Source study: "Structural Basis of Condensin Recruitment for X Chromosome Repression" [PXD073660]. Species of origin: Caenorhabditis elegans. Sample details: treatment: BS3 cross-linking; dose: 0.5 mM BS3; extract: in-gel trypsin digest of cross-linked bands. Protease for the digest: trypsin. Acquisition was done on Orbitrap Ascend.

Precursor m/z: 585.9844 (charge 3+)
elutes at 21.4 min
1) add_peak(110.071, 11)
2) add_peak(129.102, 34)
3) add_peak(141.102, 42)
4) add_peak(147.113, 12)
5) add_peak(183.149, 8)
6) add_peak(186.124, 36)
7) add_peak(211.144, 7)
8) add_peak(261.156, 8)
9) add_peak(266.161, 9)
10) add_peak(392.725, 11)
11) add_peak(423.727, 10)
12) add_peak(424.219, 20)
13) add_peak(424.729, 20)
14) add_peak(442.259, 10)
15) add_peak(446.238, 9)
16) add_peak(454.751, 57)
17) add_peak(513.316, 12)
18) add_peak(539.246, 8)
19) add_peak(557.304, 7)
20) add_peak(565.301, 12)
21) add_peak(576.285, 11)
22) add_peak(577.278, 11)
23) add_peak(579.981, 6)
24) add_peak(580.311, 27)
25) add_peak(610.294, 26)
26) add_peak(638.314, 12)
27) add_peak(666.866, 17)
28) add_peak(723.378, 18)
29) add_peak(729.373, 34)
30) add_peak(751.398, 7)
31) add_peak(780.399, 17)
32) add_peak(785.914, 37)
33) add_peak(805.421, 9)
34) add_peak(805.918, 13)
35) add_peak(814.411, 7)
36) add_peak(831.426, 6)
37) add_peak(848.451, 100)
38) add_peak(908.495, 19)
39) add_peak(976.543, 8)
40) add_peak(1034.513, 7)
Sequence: K[+57.0215]LSQEHKPLVDYNK - 60%; alternatively [+57.0215]-KLSQEHKPLVDYNK - 30%
Protein's organism: Caenorhabditis elegans
Identified fragments (top candidate):
- 848.45: y7
- 454.75: b7^2+
- 141.10: b2-H2O^2+
- 785.91: y13^2+
- 129.10: y1-H2O
- 729.37: y12^2+
- 580.31: precursor-NH3^3+
- 424.22: y3
- 424.73: y7^2+
- 908.50: b7
- 666.87: b11^2+
- 780.40: b6
- 805.92: b13^2+ iso1
- 638.31: y5
- 147.11: y1
- 110.07: H immonium
- 446.24: b7-NH3^2+
- 805.42: b13^2+
- 266.16: int(HK)
- 539.25: y4
- 183.15: int(PL-CO)
- 976.54: y8
- 261.16: y2
- 557.30: y9^2+
- 751.40: y6
- 211.14: int(PL)
- 579.98: precursor-H2O^3+
- 831.43: y7-NH3